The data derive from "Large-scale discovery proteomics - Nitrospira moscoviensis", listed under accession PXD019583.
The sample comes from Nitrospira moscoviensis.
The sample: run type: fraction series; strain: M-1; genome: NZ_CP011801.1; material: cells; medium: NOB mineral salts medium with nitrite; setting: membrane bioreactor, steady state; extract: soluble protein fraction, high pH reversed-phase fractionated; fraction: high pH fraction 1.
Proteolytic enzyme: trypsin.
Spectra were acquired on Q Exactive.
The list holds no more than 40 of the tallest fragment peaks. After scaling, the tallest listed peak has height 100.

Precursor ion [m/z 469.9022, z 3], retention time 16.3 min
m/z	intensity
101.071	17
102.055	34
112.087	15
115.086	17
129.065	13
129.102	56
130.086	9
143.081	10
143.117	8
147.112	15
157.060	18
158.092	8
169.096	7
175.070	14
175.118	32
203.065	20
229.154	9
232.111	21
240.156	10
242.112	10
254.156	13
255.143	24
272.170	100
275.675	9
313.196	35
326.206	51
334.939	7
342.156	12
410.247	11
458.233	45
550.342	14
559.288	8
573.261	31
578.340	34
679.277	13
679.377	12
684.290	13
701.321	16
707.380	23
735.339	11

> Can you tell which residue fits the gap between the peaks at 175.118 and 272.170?
It works out to 97.052, which fits proline (P) (residue mass 97.053).

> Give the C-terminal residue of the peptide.
Arginine, written R.

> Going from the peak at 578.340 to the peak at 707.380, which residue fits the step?
The difference is 129.040, which corresponds to glutamate (E), residue mass 129.043.

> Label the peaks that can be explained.
y1 +R at 175.12 | y2 +P at 272.17 | y4 +GE at 458.23 | y5 +D at 573.26 | y6 +Q at 701.32 | b3 +GVR at 313.20 | b4 +P at 410.25 | b5^2 +P at 254.16 | b6 +A at 578.34 | b7 +E at 707.38 | y1-17 at 158.09 | y2-17 at 255.14 | y6-17 at 684.29 | y6-18^2 at 342.16 | a2 at 129.10 | a6 at 550.34 | PA internal at 169.10 | imm Q at 101.07 | imm E at 102.06 | imm R-17 at 112.09

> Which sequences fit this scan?
1) GVRPPAEQDGEPR, probability 99%